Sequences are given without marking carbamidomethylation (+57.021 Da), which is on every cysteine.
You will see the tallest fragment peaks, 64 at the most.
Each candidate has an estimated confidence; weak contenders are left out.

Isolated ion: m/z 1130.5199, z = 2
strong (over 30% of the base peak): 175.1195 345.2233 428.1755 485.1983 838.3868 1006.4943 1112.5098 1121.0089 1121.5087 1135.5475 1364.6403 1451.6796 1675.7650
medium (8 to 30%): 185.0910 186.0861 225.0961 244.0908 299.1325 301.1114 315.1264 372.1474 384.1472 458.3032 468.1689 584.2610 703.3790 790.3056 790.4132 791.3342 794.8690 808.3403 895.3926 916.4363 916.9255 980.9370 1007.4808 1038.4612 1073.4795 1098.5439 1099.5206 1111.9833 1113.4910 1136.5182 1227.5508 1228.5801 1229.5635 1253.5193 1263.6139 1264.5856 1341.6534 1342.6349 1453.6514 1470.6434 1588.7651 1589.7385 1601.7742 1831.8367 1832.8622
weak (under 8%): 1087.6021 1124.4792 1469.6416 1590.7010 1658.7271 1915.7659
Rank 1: [+43.0058]-AANEGVSHSTQESESNMLGLR
Reliability: likely
Alternative assignments: nothing close
Fragment matches: 175.12 [y1], 186.09 [b2], 225.10 [int. SH], 244.09 [int. NE], 301.11 [int. NEG], 315.13 [int. ANE], 345.22 [y3], 372.15 [int. ANEG], 458.30 [y4], 703.38 [y6], 790.41 [y7], 791.33 [b8-H2O], 794.87 [y14 2+], 838.39 [y15 2+], 916.44 [y17 2+], 980.94 [y18 2+], 1006.49 [y9], 1073.48 [y20 2+], 1121.51 [prec-H2O 2+], 1135.55 [y10], 1263.61 [y11], 1364.64 [y12], 1451.68 [y13], 1588.77 [y14], 1658.73 [y15-NH3], 1675.77 [y15], 1831.84 [y17]

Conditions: Material from Nematostella vectensis was analysed. Enzyme: trypsin. Fragmentation was carried out by HCD, with Q Exactive as the instrument.